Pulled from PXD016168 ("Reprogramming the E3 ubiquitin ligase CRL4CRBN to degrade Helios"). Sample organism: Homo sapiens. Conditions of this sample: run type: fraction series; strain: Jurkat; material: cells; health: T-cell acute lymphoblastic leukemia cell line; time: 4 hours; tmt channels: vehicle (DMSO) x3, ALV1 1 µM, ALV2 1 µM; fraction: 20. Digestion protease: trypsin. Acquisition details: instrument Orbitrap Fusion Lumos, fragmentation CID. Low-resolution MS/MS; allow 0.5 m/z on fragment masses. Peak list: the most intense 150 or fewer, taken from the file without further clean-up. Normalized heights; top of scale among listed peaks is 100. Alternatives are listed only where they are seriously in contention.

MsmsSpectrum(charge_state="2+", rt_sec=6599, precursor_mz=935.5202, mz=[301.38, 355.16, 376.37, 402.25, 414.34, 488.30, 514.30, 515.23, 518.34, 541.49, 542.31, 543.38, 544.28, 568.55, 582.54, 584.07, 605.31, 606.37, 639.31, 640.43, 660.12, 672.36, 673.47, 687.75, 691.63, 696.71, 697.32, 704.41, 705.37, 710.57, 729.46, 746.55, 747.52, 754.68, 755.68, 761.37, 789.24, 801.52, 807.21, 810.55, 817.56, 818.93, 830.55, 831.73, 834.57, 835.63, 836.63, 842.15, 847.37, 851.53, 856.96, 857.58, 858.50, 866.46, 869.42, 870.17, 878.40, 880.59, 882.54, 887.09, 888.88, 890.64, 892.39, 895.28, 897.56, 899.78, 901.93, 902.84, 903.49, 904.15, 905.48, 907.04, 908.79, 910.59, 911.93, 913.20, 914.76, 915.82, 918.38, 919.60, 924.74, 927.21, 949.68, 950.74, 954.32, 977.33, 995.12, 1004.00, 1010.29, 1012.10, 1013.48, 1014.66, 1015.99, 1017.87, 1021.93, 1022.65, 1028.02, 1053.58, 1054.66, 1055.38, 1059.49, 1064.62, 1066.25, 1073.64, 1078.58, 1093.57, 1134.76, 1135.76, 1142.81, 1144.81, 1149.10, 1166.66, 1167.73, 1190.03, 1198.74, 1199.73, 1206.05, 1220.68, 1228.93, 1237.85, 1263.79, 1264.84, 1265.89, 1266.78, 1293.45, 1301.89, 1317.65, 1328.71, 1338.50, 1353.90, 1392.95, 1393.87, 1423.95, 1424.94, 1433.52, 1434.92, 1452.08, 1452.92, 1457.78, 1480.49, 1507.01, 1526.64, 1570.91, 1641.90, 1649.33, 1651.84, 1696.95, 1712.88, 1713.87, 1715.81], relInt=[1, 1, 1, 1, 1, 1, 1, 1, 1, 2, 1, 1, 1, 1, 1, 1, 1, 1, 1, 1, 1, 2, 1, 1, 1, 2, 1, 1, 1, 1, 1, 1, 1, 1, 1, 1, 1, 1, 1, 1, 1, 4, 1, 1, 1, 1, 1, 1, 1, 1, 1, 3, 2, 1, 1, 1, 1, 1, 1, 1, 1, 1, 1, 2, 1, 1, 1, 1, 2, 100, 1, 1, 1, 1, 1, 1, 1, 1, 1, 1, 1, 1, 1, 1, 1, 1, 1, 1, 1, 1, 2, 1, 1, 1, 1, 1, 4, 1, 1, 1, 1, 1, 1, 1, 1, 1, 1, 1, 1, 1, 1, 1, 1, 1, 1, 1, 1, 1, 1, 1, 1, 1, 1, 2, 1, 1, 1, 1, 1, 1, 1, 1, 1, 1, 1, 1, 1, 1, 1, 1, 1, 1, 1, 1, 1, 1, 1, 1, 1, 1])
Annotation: 857.58 is b6, 672.36 is b4, 1013.48 is y9, 1014.66 is y9 isotope, 673.47 is b4 isotope
Best match: (+229.16)-AIEEGQPVLVSVPM(+15.99)R (confidence 60%) / something else (confidence 40%)